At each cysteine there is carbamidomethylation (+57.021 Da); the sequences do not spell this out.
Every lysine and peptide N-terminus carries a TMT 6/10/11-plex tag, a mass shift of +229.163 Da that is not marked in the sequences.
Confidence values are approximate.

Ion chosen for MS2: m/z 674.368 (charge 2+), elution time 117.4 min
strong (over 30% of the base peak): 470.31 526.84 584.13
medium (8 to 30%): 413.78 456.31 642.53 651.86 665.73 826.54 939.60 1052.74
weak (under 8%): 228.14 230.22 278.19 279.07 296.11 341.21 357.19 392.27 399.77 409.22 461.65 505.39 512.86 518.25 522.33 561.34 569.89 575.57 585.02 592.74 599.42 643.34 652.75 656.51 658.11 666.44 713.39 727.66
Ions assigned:
- 296.11: y2
- 409.22: y3
- 522.33: y4
- 599.42: b3
- 713.39: b4
- 357.19: b4++
- 826.54: b5
- 413.78: b5++
- 939.60: b6
- 470.31: b6++
- 1052.74: b7
- 526.84: b7++
- 584.13: b8++
- 278.19: y2-H2O
- 665.73: parent-H2O++
First choice: MTHNLLLNY
Estimated probability: 0.99
Also possible: none close
Formula: C58[13C]4H99N14[15N]O16S
Cleavages seen: 6 of 8
Precursor neutral mass: 1346.721 Da
Order taken from the database: M1-H3

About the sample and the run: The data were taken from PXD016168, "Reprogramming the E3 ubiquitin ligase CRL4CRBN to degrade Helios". Source species: Homo sapiens. Experimental condition: run type: fraction series; strain: Jurkat; material: cells; health: T-cell acute lymphoblastic leukemia cell line; time: 4 hours; tmt channels: vehicle (DMSO) x3, ALV1 1 µM, ALV2 1 µM; fraction: 18. The protein sample was treated with trypsin for digestion. Instrument: Orbitrap Fusion Lumos, CID. Fragment masses are of low resolution, good to about 0.5 m/z.